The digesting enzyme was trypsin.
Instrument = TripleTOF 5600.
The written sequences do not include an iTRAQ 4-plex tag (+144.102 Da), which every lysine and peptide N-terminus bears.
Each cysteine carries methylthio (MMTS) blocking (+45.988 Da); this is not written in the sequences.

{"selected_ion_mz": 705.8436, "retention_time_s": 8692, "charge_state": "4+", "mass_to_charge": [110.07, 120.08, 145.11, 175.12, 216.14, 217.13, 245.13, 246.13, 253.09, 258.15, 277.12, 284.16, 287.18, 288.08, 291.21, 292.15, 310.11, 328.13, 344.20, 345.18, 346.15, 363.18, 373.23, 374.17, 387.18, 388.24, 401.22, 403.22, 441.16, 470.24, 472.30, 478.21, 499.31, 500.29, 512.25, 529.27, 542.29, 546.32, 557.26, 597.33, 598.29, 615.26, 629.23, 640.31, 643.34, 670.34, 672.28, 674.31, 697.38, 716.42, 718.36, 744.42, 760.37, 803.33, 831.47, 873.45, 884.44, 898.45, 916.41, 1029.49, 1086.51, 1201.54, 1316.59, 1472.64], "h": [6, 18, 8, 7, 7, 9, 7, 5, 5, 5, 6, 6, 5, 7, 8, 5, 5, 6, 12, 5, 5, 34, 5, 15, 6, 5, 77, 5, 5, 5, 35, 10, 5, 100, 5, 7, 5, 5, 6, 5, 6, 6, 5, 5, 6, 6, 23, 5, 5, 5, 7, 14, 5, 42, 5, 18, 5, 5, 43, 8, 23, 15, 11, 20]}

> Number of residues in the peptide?
It has 26 residues.

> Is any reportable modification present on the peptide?
No, none.

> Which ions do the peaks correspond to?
{"175.12": "y1", "363.18": "y3", "478.21": "y4", "615.26": "y5", "672.28": "y6", "803.33": "y7", "916.41": "y8", "1029.49": "y9", "1086.51": "y10", "1201.54": "y11", "1316.59": "y12", "1472.64": "y14", "216.14": "b1", "287.18": "b2", "344.20": "b3", "401.22": "b4", "500.29": "b5", "744.42": "b7", "873.45": "b8", "346.15": "y3-NH3", "328.13": "y6-NH3++", "373.23": "a4", "472.30": "a5", "716.42": "a7", "217.13": "PF-CO internal", "245.13": "PF internal", "253.09": "HD internal", "288.08": "DDG internal", "310.11": "GHD internal", "374.17": "PFE internal", "110.07": "H immonium", "120.08": "F immonium", "145.11": "intact tag"}

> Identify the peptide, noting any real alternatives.
AAGGVPFEFNTIGVDDGIIMGHDGMR, probability 99%

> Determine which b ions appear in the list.
b1, b2, b3, b4, b5, b7 and b8.

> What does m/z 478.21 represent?
The ion y4 gives the peak at m/z 478.21; it corresponds to the last 4 residues (DGMR), charge 1+.